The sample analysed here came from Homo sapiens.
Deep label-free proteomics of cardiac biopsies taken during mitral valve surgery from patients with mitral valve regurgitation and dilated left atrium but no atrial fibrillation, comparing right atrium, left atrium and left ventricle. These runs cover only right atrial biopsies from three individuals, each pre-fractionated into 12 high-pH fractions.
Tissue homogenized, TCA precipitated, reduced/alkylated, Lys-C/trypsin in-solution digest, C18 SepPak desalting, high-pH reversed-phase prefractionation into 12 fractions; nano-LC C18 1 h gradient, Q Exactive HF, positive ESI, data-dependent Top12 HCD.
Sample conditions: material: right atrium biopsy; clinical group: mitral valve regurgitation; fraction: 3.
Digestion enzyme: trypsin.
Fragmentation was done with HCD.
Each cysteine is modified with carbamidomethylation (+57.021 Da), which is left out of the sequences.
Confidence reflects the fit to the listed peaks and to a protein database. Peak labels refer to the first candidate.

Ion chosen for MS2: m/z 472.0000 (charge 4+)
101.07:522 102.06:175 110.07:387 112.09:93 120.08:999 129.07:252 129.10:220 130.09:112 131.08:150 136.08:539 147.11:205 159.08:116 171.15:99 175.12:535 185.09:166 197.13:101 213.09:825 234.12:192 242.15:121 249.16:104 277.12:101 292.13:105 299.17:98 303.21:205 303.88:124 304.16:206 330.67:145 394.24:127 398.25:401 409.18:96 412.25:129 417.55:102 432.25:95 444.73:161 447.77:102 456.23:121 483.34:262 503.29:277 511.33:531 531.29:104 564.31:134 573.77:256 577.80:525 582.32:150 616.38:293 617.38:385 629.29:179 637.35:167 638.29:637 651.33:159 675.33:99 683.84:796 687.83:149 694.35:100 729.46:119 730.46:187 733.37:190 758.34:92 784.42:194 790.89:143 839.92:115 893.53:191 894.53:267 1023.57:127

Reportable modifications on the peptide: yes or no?
Yes, modified as follows: deamidation on Q13.

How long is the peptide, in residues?
It has 15 residues.

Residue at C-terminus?
Arginine, i.e. R.

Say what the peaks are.
175.12 y_1 +R; 304.16 y_2 +E; 330.67 y_5^2+ +RAQ(deam); 444.73 y_7^2+ +LD; 573.77 y_9^2+ +EE; 638.29 y_10^2+ +E; 687.83 y_11^2+ +V; 398.25 b_3 +RIQ; 511.33 b_4 +L; 758.34 y_6-NH3; 629.29 y_10-H2O^2+; 483.34 a_4; 101.07 Imm-Q; 102.06 Imm-E; 112.09 Imm-R-NH3

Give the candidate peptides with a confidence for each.
RIQLVEEELDRAQ(deam)ER [98%]

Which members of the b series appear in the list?
b3 and b4.

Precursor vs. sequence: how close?
The calculated m/z comes out at 471.9998, for an error of +0.4 ppm.